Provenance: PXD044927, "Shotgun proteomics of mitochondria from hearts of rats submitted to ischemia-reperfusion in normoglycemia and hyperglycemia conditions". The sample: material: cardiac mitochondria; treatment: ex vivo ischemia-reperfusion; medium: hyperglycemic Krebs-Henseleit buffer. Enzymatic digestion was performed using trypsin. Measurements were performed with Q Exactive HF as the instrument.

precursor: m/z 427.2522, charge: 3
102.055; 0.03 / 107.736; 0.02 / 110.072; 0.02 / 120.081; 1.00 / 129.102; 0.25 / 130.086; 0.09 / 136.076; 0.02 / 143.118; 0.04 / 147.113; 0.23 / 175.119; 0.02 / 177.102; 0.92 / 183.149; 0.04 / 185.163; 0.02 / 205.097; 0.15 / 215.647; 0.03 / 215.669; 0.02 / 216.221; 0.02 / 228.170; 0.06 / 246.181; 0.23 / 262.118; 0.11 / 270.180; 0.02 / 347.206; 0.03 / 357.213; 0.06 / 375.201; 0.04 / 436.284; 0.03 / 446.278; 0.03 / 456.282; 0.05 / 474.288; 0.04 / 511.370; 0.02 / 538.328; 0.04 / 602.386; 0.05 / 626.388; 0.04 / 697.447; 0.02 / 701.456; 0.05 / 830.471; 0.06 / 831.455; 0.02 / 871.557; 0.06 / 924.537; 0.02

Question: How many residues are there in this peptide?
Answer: Residues: 12.

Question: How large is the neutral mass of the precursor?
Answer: 1278.735 Da, i.e. (m/z − 1.00728) × 3.

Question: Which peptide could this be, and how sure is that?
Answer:
1. GFGFGLVKLDVK | near certain, 99%

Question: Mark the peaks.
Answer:
y1: 147.113
y2: 246.181
y4: 474.288
y5: 602.386
y6: 701.456
y8: 871.557
y8++: 436.284
y10++: 538.328
b2: 205.097
b3: 262.118
y1-H2O: 129.102
y1-NH3: 130.086
y2-H2O: 228.170
y4-H2O: 456.282
a2: 177.102
int GLV: 270.180
int KLD: 357.213
int GFGL: 375.201
imm(F): 120.081

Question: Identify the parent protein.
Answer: Non-selective voltage-gated ion channel VDAC2 (Vdac2, P81155), residues 33 to 44.

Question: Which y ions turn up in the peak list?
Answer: y1, y2, y4, y5, y6, y8 and y10.

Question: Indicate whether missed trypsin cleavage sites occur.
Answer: 1 missed: after K8.